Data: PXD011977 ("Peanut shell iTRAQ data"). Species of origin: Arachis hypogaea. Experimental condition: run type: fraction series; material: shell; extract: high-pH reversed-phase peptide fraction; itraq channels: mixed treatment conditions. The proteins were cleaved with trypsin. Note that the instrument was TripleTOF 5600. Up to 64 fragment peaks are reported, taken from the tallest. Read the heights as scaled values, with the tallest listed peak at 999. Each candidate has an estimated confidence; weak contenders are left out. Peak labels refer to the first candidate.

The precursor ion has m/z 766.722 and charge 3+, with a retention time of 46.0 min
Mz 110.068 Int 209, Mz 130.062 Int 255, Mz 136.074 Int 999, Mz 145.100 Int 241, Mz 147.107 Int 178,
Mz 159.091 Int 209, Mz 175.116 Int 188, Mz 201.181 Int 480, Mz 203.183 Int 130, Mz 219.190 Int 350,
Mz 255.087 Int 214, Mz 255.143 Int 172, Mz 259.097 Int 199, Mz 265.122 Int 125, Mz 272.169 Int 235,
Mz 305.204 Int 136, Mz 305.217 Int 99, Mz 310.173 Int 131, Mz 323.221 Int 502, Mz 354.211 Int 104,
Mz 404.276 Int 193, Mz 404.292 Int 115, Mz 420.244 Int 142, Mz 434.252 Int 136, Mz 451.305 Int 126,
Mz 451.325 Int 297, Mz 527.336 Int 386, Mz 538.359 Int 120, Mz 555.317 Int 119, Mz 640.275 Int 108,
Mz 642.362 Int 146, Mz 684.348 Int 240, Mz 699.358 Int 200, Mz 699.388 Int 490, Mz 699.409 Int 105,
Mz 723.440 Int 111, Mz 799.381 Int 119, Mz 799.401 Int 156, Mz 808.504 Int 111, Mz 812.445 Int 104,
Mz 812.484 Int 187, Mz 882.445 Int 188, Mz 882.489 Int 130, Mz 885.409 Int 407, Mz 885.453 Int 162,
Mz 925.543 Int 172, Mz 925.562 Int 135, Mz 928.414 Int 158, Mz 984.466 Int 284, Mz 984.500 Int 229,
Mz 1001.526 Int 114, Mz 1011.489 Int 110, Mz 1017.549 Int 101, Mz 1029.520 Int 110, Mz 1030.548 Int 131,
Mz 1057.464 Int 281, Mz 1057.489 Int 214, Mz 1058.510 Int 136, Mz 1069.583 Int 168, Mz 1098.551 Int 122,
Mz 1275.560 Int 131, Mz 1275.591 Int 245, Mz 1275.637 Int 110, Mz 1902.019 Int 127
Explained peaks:
136.074  Y immonium
699.388  y7
527.336  y5
684.348  b3
272.169  y2
175.116  y1
255.143  y2-NH3
925.543  y9
799.401  y15-NH3++
642.362  y6
555.317  b2
354.211  y3-NH3
Proposed sequence: [iTRAQ8plex]-SYENEEFAVLLGN[Deamidated]GVVPR
Confidence: 80%
Competing matches: [iTRAQ8plex]-SYEN[Deamidated]EEFAVLLGNGVVPR (prob. 10%)